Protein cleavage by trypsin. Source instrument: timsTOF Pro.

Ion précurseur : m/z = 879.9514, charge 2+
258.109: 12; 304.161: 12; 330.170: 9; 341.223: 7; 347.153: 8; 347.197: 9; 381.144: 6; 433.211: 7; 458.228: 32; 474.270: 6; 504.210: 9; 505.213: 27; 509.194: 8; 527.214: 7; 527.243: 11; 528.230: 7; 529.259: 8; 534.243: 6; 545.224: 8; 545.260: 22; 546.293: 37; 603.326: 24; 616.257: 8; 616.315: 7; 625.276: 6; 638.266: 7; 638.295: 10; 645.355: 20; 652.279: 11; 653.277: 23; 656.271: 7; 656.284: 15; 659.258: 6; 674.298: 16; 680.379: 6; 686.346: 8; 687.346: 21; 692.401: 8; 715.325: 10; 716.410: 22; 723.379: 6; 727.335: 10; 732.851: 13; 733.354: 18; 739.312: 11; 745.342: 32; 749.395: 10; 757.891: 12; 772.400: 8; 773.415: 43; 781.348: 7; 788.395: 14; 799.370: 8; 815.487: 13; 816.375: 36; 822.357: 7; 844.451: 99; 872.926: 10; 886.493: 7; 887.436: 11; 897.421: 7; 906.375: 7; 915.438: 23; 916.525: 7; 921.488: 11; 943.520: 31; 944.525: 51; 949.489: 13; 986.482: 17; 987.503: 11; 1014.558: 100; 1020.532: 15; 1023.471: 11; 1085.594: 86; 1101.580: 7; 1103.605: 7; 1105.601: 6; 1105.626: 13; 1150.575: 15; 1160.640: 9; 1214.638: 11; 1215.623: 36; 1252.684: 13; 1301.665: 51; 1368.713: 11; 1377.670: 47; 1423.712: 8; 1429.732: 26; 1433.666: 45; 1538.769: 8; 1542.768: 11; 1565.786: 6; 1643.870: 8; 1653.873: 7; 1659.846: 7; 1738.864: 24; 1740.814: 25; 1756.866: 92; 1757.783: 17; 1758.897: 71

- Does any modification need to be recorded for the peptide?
  Modifications to report: none.

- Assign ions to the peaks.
  304.16 -> y2 | 433.21 -> y3 | 546.29 -> y4 | 645.36 -> y5 | 773.42 -> y6 | 844.45 -> y7 | 943.52 -> y8 | 1014.56 -> y9 | 1085.59 -> y10 | 1214.64 -> y11 | 1301.67 -> y12 | 1429.73 -> y13 | 330.17 -> b3 | 458.23 -> b4 | 545.26 -> b5 | 674.30 -> b6 | 745.34 -> b7 | 816.38 -> b8 | 915.44 -> b9 | 986.48 -> b10 | 529.26 -> y4-NH3 | 527.24 -> b5-H2O | 528.23 -> b5-NH3 | 656.28 -> b6-H2O | 727.34 -> b7-H2O | 897.42 -> b9-H2O | 1758.90 -> precursor | 258.11 -> int(EQ)

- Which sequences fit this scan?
  1) SLEQSEAAVAQVLEER (99%)